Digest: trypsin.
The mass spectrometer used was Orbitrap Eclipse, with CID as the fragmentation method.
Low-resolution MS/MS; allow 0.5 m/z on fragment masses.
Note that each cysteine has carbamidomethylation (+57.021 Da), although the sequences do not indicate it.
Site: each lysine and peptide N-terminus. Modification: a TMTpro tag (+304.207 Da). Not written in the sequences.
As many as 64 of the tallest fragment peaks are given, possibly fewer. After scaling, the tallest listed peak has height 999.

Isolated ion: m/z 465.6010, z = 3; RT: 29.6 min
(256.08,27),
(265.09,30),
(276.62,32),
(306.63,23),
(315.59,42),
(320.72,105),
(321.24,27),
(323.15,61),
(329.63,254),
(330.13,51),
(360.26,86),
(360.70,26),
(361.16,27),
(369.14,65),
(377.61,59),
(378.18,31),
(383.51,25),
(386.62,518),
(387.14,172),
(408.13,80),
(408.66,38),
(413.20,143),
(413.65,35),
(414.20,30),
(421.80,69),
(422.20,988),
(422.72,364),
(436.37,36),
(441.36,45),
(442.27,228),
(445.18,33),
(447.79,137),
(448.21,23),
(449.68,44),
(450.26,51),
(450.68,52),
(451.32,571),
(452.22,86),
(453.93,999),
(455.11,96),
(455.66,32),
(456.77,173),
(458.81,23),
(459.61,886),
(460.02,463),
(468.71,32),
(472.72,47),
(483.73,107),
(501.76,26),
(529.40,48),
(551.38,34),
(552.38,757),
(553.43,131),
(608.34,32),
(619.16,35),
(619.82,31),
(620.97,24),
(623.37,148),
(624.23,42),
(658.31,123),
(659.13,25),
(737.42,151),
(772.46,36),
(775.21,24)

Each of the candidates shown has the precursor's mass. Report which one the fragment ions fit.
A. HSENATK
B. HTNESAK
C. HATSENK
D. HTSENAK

Choice A (HSENATK).

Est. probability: 99%
Identified fragments:
b3++ 329.63
y4-H2O++ 360.26
b4++ 386.62
b5-H2O++ 413.20
b5++ 422.20
b1 442.27
y1 451.32
y1 M+1 452.22
precursor-H2O+++ 459.61
b6++ 472.72
y2 552.38
y2 M+1 553.43
y3 623.37
y3 M+1 624.23
b3 658.31
b3 M+1 659.13
y4 737.42
b4 772.46